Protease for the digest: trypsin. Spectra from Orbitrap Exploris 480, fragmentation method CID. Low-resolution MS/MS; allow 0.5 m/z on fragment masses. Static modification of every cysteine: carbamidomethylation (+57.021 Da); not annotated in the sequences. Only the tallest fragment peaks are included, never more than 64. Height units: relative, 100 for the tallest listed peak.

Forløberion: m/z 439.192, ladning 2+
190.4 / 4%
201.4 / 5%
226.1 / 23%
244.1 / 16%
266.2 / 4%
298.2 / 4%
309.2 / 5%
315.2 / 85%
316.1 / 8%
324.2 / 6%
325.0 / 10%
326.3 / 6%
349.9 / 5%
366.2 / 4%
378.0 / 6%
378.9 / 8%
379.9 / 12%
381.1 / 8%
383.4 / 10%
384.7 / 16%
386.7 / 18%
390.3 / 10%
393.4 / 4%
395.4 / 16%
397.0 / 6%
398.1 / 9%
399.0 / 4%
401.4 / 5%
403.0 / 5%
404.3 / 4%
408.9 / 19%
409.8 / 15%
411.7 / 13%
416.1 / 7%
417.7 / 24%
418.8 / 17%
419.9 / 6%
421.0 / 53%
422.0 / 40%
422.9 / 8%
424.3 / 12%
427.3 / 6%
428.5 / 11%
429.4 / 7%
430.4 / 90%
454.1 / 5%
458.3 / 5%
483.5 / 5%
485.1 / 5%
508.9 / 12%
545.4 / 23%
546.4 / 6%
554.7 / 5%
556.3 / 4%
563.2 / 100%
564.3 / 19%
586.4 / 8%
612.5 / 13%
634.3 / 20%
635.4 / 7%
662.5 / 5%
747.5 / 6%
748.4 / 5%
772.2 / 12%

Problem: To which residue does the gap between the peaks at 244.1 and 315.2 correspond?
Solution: The two peaks differ by 71.1; this matches alanine (A), residue mass 71.0.

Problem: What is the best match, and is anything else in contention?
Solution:
1. [+43.0058]-SLAPAECS (strong, 85%)

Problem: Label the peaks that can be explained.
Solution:
226.1 b2-H2O
244.1 b2
266.2 y2
315.2 b3
430.4 precursor-H2O++
563.2 y5
564.3 y5 13C
634.3 y6
635.4 y6 13C
747.5 y7
772.2 b7

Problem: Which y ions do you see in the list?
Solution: y2, y5, y6 and y7.